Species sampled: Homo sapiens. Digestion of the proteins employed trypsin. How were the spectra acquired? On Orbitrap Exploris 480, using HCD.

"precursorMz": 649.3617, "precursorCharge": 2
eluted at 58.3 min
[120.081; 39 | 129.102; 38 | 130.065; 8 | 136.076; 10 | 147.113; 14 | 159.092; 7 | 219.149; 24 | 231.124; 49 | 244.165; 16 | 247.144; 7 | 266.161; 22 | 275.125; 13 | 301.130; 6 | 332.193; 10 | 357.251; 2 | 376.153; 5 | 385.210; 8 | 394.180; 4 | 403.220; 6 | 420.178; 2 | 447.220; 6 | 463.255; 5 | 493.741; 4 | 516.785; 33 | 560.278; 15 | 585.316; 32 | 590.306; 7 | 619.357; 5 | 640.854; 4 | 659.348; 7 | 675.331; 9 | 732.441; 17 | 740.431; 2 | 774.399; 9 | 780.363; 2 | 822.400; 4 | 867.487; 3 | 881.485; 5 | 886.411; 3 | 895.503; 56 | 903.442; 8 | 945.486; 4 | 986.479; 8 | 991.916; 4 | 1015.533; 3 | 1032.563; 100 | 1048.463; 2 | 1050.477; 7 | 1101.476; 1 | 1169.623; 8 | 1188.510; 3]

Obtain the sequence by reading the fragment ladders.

A precursor at m/z 649.3617 with charge 2+ means a neutral mass of 1296.709 Da.

y ions: C-terminus first, starting mass water plus a proton (19.018):
y 463.255: +444.237 = unidentified residues
y 619.357: +156.102 = R
y 732.441: +113.084 = L/I
y 895.503: +163.062 = Y
y 1032.563: +137.060 = H
y 1169.623: +137.060 = H
Final y -> MH+: 128.09 = K

Series: b; read from: N-terminus; start: a proton (1.007):
b2 266.161: +265.154 = possibly H + K
b3 403.220: +137.059 = H

The steps fix KHHYLR[gap 444.237], where a mass stands for residues that they leave open. I and L are not distinguished.

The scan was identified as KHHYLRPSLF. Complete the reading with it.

- PSLF: calculated 444.237, observed 444.237
Whole peptide: calculated 1296.709 Da, measured 1296.709.

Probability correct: 99%
Peak identities: imm(F) at 120.081, imm(Y) at 136.076, b2 at 266.161, internal HH at 275.125, internal HY at 301.130, b3-H2O at 385.210, b3 at 403.220, y4 at 463.255, y8++ at 516.785, y9++ at 585.316, y5 at 619.357, prec-NH3++ at 640.854, y6 at 732.441, y7 at 895.503, y8-NH3 at 1015.533, y8 at 1032.563, y9 at 1169.623